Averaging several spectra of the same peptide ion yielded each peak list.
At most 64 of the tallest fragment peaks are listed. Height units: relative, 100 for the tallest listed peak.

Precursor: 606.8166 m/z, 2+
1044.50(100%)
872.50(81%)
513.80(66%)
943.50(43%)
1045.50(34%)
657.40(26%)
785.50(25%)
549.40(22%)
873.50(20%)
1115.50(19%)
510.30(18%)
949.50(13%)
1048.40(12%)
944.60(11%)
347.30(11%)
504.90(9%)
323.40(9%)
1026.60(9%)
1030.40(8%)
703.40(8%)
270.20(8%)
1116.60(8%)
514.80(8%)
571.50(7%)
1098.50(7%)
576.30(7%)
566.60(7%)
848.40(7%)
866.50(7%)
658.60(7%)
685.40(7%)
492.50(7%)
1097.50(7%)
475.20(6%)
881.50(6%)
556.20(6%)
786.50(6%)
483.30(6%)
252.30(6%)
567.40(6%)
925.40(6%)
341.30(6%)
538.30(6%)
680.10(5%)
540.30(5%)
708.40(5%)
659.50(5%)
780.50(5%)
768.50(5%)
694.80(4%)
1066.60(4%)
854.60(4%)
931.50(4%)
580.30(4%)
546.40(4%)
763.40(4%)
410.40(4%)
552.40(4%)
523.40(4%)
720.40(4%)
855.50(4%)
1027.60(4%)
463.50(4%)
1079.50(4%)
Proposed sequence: PATASQFYTVK
Conf.: 0.99
Intensity explained: 75%
Cleavages seen: 9 of 10
Order not shown by the fragments: T9-V10
Ion assignments: y3 347.30, y4 510.30, y5 657.40, y6 785.50, y7 872.50, y8 943.50, y9 1044.50, y10 1115.50, b3 270.20, b4 341.30, b7 703.40, b8 866.50, b10 1066.60, y6-NH3 768.50, y9-H2O 1026.60, y9-H2O++ 513.80, y10-NH3 1098.50, y10-H2O++ 549.40, b3-H2O 252.30, b6-H2O 538.30, b7-H2O 685.40, b8-H2O 848.40, b9-H2O 949.50, y5 isotope 658.60, y6 isotope 786.50, y7 isotope 873.50, y8 isotope 944.60, y9 isotope 1045.50, y10 isotope 1116.60

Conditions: Sample from Escherichia coli. Ions fragmented via CID. Expect fragment mass errors of up to 0.5 m/z.